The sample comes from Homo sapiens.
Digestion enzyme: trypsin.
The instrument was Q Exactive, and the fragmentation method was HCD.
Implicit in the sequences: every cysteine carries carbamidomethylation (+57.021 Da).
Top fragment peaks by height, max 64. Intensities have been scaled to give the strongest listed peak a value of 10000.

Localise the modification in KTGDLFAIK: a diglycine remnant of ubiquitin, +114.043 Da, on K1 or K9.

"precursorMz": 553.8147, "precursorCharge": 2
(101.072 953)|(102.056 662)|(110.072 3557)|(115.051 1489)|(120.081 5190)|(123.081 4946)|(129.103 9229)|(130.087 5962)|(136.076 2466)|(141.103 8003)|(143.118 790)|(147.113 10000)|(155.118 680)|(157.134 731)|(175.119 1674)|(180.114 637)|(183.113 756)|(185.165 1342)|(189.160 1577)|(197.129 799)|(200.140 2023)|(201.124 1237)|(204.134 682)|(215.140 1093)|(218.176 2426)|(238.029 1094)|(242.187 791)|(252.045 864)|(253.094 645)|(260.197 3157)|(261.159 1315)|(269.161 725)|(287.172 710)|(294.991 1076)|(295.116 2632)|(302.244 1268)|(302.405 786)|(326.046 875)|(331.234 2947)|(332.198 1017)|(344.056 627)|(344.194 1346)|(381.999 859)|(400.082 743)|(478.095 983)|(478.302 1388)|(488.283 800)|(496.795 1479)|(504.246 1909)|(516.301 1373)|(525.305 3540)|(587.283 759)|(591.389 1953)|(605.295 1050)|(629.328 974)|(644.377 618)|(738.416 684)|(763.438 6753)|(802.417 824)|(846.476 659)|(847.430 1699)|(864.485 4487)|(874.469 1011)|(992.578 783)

The ion evidence from y1 at 147.113, y7 at 763.438 and y8 at 864.485 matches a modified K1 and not a modification on K9. The site turns out to be K1: K(+114.04)TGDLFAIK.

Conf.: 0.99
Annotated peaks:
mz,ion
120.08,immonium F
129.10,y1-18
130.09,y1-17
147.11,y1
242.19,y2-18
260.20,y2
331.23,y3
332.20,LFA internal
344.19,b2
478.30,y4
591.39,y5
629.33,b5
763.44,y7
846.48,y8-18
847.43,b7
864.49,y8